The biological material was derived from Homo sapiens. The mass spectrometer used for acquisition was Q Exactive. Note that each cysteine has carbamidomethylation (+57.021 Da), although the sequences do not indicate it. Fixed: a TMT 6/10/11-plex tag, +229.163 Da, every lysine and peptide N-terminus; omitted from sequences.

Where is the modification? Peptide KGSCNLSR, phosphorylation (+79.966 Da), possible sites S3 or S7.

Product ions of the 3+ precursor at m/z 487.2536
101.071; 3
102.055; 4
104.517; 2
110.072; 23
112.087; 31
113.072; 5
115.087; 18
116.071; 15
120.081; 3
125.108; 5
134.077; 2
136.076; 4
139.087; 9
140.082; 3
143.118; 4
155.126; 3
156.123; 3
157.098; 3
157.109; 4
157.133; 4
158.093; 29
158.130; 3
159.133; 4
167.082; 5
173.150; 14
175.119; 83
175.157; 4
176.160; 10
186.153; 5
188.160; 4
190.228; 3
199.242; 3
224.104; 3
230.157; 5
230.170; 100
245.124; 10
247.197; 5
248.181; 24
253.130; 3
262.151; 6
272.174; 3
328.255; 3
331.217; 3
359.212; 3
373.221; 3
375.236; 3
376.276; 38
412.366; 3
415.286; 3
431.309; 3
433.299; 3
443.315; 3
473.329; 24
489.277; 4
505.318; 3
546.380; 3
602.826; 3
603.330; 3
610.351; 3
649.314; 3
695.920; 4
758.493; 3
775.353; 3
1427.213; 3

Site: S3. Peptide: KGS(ph)CNLSR. Evidence: y(2) at 262.151, y(3) at 375.236 and y(4) at 489.277. Fits S3. Does not fit S7.

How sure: near certain, 99%
What each peak is:
* 175.119 = y(1)
* 262.151 = y(2)
* 375.236 = y(3)
* 489.277 = y(4)
* 649.314 = y(5)
* 157.109 = y(1)-H2O
* 158.093 = y(1)-NH3
* 245.124 = y(2)-NH3
* 775.353 = y(7)-H3PO4
* 112.087 = imm R-NH3
* 230.170 = tag ion